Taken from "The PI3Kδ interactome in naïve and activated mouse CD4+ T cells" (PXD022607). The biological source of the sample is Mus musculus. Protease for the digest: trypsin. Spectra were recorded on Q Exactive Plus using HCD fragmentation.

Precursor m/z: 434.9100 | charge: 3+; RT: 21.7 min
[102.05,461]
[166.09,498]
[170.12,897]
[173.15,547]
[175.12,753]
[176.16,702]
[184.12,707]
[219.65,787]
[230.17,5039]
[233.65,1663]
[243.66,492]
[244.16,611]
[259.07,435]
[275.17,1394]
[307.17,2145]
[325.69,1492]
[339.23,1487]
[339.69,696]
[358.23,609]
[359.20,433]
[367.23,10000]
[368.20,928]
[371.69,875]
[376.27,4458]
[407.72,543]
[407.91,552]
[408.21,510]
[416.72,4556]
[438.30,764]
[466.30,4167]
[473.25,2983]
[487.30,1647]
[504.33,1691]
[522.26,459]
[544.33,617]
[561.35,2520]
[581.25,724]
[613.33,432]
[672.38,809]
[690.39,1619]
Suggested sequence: [+229.1629]-HVM[+15.9949]EGQK[+229.1629]
How sure: near certain, 99%
Modifications: a TMT 6/10/11-plex tag on the N-terminus, oxidation on M3 and a TMT 6/10/11-plex tag on K7
Calculated monoisotopic mass: 1301.7168 Da
Share of listed intensity explained: 67%
Bond coverage: 6 of 6
Source protein: Transcriptional regulator Kaiso (Zbtb33, Q8BN78)
Position in protein: 406-412
Taxon: Mus musculus
Fragment matches: immonium E (102.05), b1^2+ (184.12), cleaved tag (230.17), b2^2+ (233.65), y2-NH3^2+ (244.16), b3^2+ (307.17), a1 (339.23), b1 (367.23), b4^2+ (371.69), y1 (376.27), a2 (438.30), b2 (466.30), y2-NH3 (487.30), y2 (504.33), y3-NH3 (544.33), y3 (561.35), b3 (613.33), y4-H2O (672.38), y4 (690.39)